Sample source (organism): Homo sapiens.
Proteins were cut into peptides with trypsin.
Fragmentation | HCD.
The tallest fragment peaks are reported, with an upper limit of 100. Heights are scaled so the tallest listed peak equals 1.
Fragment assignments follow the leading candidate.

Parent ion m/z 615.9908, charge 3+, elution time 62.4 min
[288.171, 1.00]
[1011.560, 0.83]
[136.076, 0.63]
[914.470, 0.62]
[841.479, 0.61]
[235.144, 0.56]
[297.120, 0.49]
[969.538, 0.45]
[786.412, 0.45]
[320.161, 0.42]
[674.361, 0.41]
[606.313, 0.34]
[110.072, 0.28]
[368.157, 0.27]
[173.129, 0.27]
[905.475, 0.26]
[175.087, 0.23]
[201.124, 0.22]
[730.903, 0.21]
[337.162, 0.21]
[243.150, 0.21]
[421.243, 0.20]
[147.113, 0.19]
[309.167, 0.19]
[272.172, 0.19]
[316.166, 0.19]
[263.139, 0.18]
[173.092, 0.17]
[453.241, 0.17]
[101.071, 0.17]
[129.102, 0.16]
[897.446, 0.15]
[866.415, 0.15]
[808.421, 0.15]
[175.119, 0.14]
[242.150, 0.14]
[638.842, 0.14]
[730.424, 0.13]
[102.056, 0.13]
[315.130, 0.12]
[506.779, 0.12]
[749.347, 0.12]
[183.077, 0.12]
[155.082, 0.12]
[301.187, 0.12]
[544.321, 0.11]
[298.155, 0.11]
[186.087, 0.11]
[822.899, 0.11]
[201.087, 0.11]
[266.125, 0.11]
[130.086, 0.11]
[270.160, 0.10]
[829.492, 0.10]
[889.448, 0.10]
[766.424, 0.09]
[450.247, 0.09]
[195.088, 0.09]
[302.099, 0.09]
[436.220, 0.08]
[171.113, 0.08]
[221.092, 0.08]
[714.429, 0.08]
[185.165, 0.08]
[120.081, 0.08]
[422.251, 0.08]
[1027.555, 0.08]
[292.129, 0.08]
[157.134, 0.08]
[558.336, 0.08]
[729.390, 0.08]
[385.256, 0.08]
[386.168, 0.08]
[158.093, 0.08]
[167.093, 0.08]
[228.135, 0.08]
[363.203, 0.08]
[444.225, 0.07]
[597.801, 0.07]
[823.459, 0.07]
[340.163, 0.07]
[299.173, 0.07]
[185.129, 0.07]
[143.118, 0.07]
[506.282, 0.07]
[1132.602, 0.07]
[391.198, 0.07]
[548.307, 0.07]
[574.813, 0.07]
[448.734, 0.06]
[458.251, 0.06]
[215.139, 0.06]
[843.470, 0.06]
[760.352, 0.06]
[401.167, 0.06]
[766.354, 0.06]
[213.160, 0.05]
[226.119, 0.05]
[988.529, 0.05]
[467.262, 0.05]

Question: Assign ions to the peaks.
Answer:
* 102.056 = a1
* 110.072 = immonium H
* 158.093 = y1-NH3
* 173.092 = a2
* 175.119 = y1
* 183.077 = b2-H2O
* 201.087 = b2
* 242.150 = AVA internal
* 266.125 = AGH internal
* 297.120 = b3-H2O
* 299.173 = NAL internal
* 315.130 = b3
* 337.162 = AAGH internal
* 368.157 = b4-H2O
* 386.168 = b4
* 506.282 = y10²⁺
* 544.321 = y5
* 574.813 = y11²⁺
* 638.842 = y13²⁺
* 674.361 = y14²⁺
* 714.429 = y7
* 730.903 = y15²⁺
* 766.424 = y16²⁺
* 843.470 = y8
* 1011.560 = y10

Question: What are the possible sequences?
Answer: EANALAAGHPAQ(deam)AVAINAR [99%]
Likely interfering peptide: VYGAPQLQVEK, 2+, precursor 616.34. Ions: y1 147.113, b2 263.139, b3 320.161, b4 391.198, b7 729.390, y7 841.479, y9 969.538, y10 1132.602